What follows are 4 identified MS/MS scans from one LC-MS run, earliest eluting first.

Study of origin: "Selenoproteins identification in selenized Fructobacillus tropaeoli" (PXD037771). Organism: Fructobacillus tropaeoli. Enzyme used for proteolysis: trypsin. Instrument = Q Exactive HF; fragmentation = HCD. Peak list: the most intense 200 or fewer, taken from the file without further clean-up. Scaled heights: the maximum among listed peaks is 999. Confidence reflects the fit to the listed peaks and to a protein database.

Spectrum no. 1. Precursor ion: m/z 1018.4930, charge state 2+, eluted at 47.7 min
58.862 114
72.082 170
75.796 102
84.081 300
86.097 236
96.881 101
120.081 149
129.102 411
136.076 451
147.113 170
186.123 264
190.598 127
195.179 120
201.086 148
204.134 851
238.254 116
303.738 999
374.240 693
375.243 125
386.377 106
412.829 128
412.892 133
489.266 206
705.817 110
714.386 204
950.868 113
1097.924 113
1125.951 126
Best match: EAYSGEGVHINSGFVDGLGK
Est. probability: 90%
Backbone bonds with an ion: 5 of 19
Peak identities:
147.113 → y1
204.134 → y2
374.240 → y4
489.266 → y5
201.086 → b2
129.102 → y1-H2O
186.123 → y2-H2O
72.082 → imm. V
84.081 → imm. K-NH3
86.097 → imm. L/I
120.081 → imm. F
136.076 → imm. Y
375.243 → y4 isotope

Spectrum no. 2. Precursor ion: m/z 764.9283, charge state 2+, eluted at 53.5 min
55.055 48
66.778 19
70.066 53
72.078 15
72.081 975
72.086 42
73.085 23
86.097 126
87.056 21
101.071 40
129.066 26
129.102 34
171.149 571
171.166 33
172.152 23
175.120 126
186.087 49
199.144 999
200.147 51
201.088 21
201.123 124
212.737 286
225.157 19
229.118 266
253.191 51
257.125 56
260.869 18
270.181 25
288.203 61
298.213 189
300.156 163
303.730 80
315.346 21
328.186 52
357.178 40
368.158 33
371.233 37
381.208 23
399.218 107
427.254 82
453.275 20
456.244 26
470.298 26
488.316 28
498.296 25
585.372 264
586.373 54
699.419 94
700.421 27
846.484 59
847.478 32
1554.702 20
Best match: VVVEAGQFNPSLLR
Est. probability: 99%
Backbone bonds with an ion: 10 of 13
Peak identities:
175.120 → y1
288.203 → y2
488.316 → y4
585.372 → y5
699.419 → y6
846.484 → y7
199.144 → b2
298.213 → b3
427.254 → b4
498.296 → b5
171.149 → a2
470.298 → a5
129.066 → int AG
186.087 → int GQ
201.088 → int EA
201.123 → int SL
229.118 → int VE
257.125 → int AGQ
300.156 → int VEA
328.186 → int VVE
357.178 → int VEAG
70.066 → imm. P
72.081 → imm. V
86.097 → imm. L/I
87.056 → imm. N
101.071 → imm. Q
73.085 → imm. V isotope
172.152 → a2 isotope
200.147 → b2 isotope
586.373 → y5 isotope
700.421 → y6 isotope

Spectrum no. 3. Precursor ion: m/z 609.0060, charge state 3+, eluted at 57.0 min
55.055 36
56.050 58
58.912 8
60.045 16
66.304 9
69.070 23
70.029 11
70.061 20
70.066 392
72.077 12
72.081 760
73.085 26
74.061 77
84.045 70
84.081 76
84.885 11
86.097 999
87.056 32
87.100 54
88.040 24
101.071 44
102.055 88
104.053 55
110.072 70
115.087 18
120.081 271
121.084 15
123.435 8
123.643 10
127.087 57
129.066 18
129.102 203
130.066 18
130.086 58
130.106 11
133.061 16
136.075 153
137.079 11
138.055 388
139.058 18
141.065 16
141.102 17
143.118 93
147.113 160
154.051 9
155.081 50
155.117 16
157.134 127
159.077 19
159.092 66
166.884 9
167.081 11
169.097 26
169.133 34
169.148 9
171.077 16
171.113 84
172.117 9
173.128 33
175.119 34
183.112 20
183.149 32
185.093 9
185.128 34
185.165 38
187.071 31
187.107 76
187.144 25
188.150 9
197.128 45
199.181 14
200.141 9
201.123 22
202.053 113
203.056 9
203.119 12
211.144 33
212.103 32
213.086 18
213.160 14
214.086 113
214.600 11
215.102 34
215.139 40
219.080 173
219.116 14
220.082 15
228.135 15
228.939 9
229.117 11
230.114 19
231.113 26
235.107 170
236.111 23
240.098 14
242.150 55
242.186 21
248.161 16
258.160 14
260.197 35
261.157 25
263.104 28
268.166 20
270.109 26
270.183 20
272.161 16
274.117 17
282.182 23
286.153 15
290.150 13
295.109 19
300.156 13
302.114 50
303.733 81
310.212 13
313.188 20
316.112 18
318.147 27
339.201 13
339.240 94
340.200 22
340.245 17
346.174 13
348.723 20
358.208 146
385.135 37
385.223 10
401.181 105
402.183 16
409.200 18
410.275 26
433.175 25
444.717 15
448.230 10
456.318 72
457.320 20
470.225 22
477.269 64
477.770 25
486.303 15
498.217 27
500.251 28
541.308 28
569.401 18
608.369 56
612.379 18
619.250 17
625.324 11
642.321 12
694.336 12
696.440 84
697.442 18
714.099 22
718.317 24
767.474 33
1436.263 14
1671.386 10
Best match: AM[+15.9949]VDWVVAAVAPLKPNK
Est. probability: 99%
Backbone bonds with an ion: 11 of 16
Peak identities:
147.113 → y1
74.061 → y1++
261.157 → y2
358.208 → y3
486.303 → y4
696.440 → y6
348.723 → y6++
767.474 → y7
219.080 → b2
318.147 → b3
433.175 → b4
619.250 → b5
718.317 → b6
129.102 → y1-H2O
130.086 → y1-NH3
340.200 → y3-H2O
155.081 → b2-CH4SO
290.150 → a3
141.102 → int AP-CO
143.118 → int VA-CO
169.097 → int AP
171.113 → int VA
183.149 → int PL-CO
187.107 → int VD-CO
211.144 → int PL
212.103 → int PN
215.102 → int VD
242.150 → int VAA
242.186 → int LK
258.160 → int WV-CO
268.166 → int VAP
270.183 → int VVA
274.117 → int DW-CO
282.182 → int APL
286.153 → int WV
302.114 → int DW
313.188 → int AAVA
339.201 → int AVAP
339.240 → int PLK
385.223 → int WVV
401.181 → int VDW
410.275 → int APLK
500.251 → int VDWV
70.066 → imm. P
72.081 → imm. V
84.081 → imm. K-NH3
86.097 → imm. L/I
87.056 → imm. N
88.040 → imm. D
104.053 → imm. M
159.092 → imm. W
73.085 → imm. V isotope
87.100 → imm. L/I isotope
130.106 → y1-H2O isotope
172.117 → int VA isotope
220.082 → b2 isotope
340.245 → int PLK isotope
402.183 → int VDW isotope
697.442 → y6 isotope

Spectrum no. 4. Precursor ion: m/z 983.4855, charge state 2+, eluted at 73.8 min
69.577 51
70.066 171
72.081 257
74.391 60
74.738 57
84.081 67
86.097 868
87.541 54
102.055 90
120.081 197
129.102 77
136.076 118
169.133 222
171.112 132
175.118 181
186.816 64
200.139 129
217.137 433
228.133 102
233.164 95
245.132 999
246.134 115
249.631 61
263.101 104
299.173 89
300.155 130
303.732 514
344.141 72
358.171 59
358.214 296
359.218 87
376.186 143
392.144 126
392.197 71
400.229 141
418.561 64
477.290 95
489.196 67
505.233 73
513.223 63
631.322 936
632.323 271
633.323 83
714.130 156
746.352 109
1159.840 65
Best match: LMLFDEVTASLDPEMVR
Est. probability: 90%
Backbone bonds with an ion: 5 of 16
Peak identities:
175.118 → y1
631.322 → y5
746.352 → y6
245.132 → b2
358.214 → b3
217.137 → a2
263.101 → int FD
376.186 → int LFD
392.144 → int FDE
392.197 → int MLF
70.066 → imm. P
72.081 → imm. V
86.097 → imm. L/I
102.055 → imm. E
120.081 → imm. F
246.134 → b2 isotope
359.218 → b3 isotope
632.323 → y5 isotope
633.323 → y5 2nd isotope